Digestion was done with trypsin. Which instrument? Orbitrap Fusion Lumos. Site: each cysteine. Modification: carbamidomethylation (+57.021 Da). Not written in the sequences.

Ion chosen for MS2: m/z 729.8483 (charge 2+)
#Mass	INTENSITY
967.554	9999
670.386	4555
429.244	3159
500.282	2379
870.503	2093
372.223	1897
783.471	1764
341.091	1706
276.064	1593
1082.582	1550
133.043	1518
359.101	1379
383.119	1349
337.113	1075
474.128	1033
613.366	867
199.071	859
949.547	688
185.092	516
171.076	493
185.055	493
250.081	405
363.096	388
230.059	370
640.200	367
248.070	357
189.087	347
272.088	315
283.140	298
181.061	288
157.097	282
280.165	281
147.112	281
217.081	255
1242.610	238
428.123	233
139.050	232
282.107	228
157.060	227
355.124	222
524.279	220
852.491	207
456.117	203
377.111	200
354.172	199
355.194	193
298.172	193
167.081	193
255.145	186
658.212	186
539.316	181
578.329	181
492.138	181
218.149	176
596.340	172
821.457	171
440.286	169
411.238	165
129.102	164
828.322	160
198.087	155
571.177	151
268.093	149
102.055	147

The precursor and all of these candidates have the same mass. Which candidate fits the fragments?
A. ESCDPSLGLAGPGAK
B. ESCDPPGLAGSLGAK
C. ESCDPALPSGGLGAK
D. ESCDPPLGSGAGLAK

A - ESCDPSLGLAGPGAK. Looking at matched b and y ions, we get 15 for A, 9 for B, 9 for C and 9 for D.

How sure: 0.99
Explained peaks: y1 147.112 | y2 218.149 | y4 372.223 | y5 429.244 | y6 500.282 | y7 613.366 | y8 670.386 | y9 783.471 | y10 870.503 | y11 967.554 | y12 1082.582 | y13 1242.610 | b2 217.081 | b3 377.111 | b4 492.138 | y1-H2O 129.102 | y4-NH3 355.194 | y7-NH3 596.340 | y10-H2O 852.491 | y11-H2O 949.547 | b2-H2O 199.071 | b3-H2O 359.101 | b4-H2O 474.128 | b5-H2O 571.177 | b6-H2O 658.212 | b8-H2O 828.322 | a1 102.055 | a2 189.087 | int PS-CO 157.097 | int PS-H2O 167.081 | int PS 185.092 | int SC-H2O 230.059 | int SC 248.070 | int CD 276.064 | int AGPG 283.140 | int SCD 363.096 | int PSLGLA 539.316 | imm(C(cam)) 133.043